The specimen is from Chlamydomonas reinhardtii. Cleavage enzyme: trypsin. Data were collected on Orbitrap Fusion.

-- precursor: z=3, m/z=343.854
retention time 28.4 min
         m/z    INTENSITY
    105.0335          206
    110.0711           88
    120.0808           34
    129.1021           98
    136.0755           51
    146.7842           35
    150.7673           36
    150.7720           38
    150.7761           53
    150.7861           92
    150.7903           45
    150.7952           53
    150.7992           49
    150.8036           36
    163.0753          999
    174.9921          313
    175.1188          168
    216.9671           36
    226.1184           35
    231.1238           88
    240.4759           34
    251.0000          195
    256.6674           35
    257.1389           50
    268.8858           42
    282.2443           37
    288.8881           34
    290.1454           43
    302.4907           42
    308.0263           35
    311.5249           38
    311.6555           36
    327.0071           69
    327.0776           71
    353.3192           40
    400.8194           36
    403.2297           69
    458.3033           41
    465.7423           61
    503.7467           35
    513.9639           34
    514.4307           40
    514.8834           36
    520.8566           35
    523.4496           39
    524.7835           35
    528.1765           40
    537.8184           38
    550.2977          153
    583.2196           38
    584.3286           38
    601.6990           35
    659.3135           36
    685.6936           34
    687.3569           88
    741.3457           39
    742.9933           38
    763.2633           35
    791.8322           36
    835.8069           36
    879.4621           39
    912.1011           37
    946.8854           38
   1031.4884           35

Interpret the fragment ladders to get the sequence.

Neutral mass 1028.540 Da (precursor m/z 343.854, 3+).

The y series goes from the C-terminus, and its starting value is water plus a proton (19.018):
y1 175.1188: +156.1010 = R
y2 290.1454: +115.0266 = D
y3 403.2297: +113.0843 = L/I
y4 550.2977: +147.0680 = F
y5 687.3569: +137.0592 = H
Last y ion to whole peptide (MH+): 342.19 = a gap consistent with R + W

What the steps support is [342.19 Da]HFLDR; they leave the rest open. I and L are not distinguished.

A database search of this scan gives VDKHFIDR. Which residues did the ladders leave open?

- VDK: calculated 342.190, observed 342.19
Calculated mass 1028.540 Da; observed 1028.540 Da.

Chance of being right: 0.99
What each peak is: 110.07 -> immonium H | 120.08 -> immonium F | 175.12 -> y1 | 290.15 -> y2 | 403.23 -> y3 | 465.74 -> y7^2 | 550.30 -> y4 | 687.36 -> y5